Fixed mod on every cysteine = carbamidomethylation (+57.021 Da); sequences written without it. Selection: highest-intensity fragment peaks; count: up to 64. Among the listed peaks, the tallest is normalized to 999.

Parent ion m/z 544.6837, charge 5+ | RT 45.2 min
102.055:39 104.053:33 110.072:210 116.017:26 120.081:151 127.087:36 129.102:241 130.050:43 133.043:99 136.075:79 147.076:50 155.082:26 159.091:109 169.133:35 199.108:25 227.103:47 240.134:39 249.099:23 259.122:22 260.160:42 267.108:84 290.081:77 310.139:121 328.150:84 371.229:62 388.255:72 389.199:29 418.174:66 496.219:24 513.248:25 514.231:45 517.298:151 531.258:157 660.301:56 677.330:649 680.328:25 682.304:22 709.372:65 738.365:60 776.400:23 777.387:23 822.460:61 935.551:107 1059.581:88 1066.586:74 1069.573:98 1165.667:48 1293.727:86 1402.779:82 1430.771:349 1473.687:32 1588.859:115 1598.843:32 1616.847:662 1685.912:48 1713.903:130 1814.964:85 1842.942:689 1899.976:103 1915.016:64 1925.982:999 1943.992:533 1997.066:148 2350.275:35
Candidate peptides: {"HEWKKLIMVQHWPETVCEKIQ": 0.99}
Modified residues: only the fixed ones; Chemical formula: C124H191N33O32S2; Theoretical neutral mass: 2718.3774 Da; Share of listed intensity explained: 79%; Bond coverage: 15 of 20; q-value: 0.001; Protein match: Ribonuclease T2 (RNASET2, O00584); Position in protein: 32-52; Organism: Homo sapiens; Observed mass: 2718.382 Da; Residues whose order the peaks leave open: H1-E2, W3-K5, V9-H11
Explained peaks:
102.06 → imm E
104.05 → imm M
110.07 → imm H
130.05 → y1-NH3
133.04 → imm C(cam)
147.08 → y1
159.09 → imm W
199.11 → internal PE-CO
227.10 → internal PE
249.10 → b2-H2O
260.16 → y2
267.11 → b2
290.08 → internal CE
310.14 → internal PET-H2O
328.15 → internal PET
371.23 → y3-NH3
388.26 → y3
418.17 → internal CEK
514.23 → internal WPET
517.30 → y4
531.26 → internal CEKI
660.30 → y5-NH3
677.33 → y5
709.37 → b5
776.40 → y6
822.46 → b6
935.55 → b7
1066.59 → b8
1402.78 → a11
1430.77 → b11
1588.86 → a12
1598.84 → b12-H2O
1616.85 → b12
1685.91 → a13
1713.90 → b13
1842.94 → b14
1925.98 → b15-H2O
1943.99 → b15

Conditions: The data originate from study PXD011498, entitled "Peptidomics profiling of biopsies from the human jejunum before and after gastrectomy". This sample is of Homo sapiens origin. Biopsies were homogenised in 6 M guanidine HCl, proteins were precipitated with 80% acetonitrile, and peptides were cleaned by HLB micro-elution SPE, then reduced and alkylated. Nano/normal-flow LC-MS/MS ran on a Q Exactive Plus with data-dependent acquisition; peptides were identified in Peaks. Sample conditions: material: jejunum biopsy tissue; extract: peptides, guanidine HCl homogenate, acetonitrile precipitation, HLB solid phase extraction, reduced and alkylated. The experiment did not involve protease digestion of the sample.